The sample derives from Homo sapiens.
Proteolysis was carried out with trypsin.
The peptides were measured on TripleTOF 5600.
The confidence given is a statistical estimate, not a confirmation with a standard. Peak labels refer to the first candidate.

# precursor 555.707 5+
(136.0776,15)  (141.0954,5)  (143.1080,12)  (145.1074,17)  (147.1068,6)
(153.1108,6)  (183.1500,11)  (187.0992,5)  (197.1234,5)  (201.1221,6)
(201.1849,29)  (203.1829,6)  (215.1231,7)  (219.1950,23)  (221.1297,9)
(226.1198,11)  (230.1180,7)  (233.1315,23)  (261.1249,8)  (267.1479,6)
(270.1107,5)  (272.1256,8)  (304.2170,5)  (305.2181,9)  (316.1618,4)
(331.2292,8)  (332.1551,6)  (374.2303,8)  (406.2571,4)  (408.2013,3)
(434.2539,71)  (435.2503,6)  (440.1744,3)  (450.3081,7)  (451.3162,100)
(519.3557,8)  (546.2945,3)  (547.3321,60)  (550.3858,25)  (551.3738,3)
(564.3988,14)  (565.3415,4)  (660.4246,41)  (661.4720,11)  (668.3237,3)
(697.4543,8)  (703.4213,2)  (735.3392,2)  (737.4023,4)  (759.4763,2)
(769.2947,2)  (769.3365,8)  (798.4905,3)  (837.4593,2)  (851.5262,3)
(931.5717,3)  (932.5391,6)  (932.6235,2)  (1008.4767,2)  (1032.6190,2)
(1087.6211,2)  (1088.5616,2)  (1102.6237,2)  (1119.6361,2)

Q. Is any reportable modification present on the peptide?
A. Yes, the peptide bears an iTRAQ 8-plex tag on the N-terminus and an iTRAQ 8-plex tag on K20.

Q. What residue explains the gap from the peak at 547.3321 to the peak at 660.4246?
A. Difference 113.0925, in line with leucine or isoleucine (L/I) (residue mass 113.0841).

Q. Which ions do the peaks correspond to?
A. 451.32 is y1; 434.25 is b1; 547.33 is b2; 660.42 is b3; 550.39 is y2; 136.08 is imm(Y); 261.12 is internal PY; 272.13 is internal VGD; 697.45 is y3; 201.12 is internal TV; 406.26 is a1; 565.34 is y7^2+; 851.53 is y5-18; 798.49 is y4; 1032.62 is y6; 1087.62 is b8

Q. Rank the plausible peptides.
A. (itraq8)-EILVGDVGQTVDDPYATFVK(itraq8)
Est. probability: 0.99